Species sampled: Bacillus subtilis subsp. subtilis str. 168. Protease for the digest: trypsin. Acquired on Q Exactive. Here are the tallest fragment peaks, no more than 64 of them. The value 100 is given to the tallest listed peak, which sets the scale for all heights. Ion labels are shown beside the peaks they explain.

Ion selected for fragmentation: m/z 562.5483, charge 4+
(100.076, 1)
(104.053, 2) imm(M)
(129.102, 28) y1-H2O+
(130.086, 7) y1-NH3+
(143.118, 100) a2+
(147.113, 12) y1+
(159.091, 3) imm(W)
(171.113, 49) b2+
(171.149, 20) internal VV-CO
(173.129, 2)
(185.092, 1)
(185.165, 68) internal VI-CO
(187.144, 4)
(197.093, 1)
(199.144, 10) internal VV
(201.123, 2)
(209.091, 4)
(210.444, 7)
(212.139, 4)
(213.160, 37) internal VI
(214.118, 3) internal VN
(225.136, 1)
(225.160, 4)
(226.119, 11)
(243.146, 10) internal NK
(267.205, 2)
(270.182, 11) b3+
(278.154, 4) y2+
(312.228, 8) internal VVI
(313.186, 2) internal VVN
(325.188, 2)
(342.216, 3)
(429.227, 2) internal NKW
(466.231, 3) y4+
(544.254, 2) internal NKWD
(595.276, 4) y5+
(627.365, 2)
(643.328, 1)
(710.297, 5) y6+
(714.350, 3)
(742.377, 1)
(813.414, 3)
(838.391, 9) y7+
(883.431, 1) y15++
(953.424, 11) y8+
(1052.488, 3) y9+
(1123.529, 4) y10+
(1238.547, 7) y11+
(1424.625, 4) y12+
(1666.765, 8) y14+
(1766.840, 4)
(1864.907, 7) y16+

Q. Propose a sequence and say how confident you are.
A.
1) AVVIVVNKWDAVDKDESTMK (99%)

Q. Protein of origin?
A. GTPase Der (der, P50743), residues 288 to 307.

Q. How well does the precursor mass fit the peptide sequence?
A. By calculation the m/z is 562.5477, which means an error of +1.1 ppm.